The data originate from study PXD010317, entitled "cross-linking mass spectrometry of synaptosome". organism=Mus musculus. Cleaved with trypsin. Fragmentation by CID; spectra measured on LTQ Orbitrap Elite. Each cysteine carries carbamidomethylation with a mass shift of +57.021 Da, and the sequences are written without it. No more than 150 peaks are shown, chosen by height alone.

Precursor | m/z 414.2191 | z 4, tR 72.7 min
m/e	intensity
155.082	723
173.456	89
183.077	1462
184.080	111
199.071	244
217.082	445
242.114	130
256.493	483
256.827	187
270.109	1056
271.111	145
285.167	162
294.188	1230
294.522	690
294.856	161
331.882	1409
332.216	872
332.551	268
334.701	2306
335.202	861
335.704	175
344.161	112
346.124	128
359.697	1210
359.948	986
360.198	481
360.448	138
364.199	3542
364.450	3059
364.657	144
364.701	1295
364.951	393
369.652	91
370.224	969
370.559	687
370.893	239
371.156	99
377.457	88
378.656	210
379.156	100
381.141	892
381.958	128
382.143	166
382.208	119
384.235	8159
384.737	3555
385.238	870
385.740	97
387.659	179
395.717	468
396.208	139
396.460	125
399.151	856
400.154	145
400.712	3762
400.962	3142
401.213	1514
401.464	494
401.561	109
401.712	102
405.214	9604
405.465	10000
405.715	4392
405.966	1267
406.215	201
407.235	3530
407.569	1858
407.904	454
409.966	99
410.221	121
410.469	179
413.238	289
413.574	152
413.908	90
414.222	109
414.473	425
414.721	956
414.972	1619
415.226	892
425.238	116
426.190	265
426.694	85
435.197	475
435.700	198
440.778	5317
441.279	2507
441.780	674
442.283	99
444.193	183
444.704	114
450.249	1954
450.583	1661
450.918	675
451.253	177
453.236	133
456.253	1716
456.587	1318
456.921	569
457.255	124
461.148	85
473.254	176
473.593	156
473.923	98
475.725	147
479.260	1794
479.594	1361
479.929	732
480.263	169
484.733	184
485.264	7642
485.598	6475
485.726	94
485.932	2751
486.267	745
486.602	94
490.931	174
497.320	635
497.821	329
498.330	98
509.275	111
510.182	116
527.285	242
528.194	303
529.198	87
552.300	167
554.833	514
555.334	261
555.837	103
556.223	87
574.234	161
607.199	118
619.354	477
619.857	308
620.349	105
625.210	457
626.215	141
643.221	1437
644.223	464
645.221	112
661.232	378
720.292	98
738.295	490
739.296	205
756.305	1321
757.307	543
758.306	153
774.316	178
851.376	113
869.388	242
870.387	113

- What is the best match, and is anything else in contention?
  EASEEDLLVVHTRR
Estimated probability: 99%

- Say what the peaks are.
  y4^2+ (285.167), y5^2+ (334.701), y6^2+ (384.235), y6^3+ (256.493), y7^2+ (440.778), y7^3+ (294.188), y8^2+ (497.320), y8^3+ (331.882), y9^2+ (554.833), y9^3+ (370.224), y10^2+ (619.354), y11^3+ (456.253), y12^3+ (485.264), y12^4+ (364.199), y13^4+ (381.958), b6 (661.232), b7 (774.316), y4-NH3 (552.300), b2-H2O (183.077), b3-H2O (270.109), b4-H2O (399.151), b5-H2O (528.194), b6-H2O (643.221), b7-H2O (756.305), b8-H2O (869.388), parent-NH3^4+ (409.966), parent^4+ (414.222), internal-SE-H2O (199.071), internal-SE (217.082), internal-SEE (346.124), internal-SEED (461.148), b2-H2O isotope (184.080), y6^3+ isotope (256.827), b3-H2O isotope (271.111), y7^3+ isotope (294.522), y7^3+ 2nd isotope (294.856), y8^3+ isotope (332.216), y8^3+ 2nd isotope (332.551), y5^2+ isotope (335.202), y5^2+ 2nd isotope (335.704), y12^4+ isotope (364.450), y12^4+ 2nd isotope (364.701), y12^4+ 3rd isotope (364.951), y9^3+ isotope (370.559), y9^3+ 2nd isotope (370.893), y13^4+ isotope (382.208), y6^2+ isotope (384.737), y6^2+ 2nd isotope (385.238), y6^2+ 3rd isotope (385.740), b4-H2O isotope (400.154), parent-NH3^4+ isotope (410.221), parent-NH3^4+ 2nd isotope (410.469), y7^2+ isotope (441.279), y7^2+ 2nd isotope (441.780), y7^2+ 3rd isotope (442.283), y11^3+ isotope (456.587), y11^3+ 2nd isotope (456.921), y11^3+ 3rd isotope (457.255), y12^3+ isotope (485.598), y12^3+ 2nd isotope (485.932), y12^3+ 3rd isotope (486.267), y8^2+ isotope (497.821), b5-H2O isotope (529.198), y9^2+ isotope (555.334), y9^2+ 2nd isotope (555.837), y10^2+ isotope (619.857), b6-H2O isotope (644.223), b6-H2O 2nd isotope (645.221), b7-H2O isotope (757.307), b7-H2O 2nd isotope (758.306), b8-H2O isotope (870.387)